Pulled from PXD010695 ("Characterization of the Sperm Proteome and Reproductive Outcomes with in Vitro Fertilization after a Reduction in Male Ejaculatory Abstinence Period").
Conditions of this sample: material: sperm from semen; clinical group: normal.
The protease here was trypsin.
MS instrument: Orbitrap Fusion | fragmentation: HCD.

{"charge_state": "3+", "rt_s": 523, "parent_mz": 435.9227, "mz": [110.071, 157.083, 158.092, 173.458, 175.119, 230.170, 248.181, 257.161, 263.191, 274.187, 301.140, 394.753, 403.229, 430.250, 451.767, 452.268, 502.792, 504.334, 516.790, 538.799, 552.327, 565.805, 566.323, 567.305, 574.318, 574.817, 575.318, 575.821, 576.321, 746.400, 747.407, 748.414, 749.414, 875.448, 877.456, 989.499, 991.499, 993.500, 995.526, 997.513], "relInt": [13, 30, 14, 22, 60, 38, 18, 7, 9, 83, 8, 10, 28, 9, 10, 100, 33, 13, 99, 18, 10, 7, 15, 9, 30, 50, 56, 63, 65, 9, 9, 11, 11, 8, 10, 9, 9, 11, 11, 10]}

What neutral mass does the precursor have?
M = (m/z − 1.00728) × 3 = 1304.746 Da.

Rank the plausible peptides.
[+229.1629]-SK[+229.1629]NDEVR 0.95

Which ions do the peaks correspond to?
y1-NH3+ = 158.092; y1+ = 175.119; tag ion = 230.170; y2-NH3+ = 257.161; y2+ = 274.187; b3++ = 394.753; y3+ = 403.229; p-NH3+++ = 430.250; b4++ = 452.268; b5++ = 516.790; b6++ = 566.323

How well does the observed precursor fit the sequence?
Calculation gives m/z 435.9224, hence an error of +0.7 ppm.

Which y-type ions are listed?
y1, y2 and y3.

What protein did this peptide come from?
Armadillo repeat-containing protein 3 (ARMC3, Q5W041), residues 491 to 497.

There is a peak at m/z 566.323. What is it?
It is b6++ at m/z 566.323: the first 6 residues (SKNDEV), charge 2+.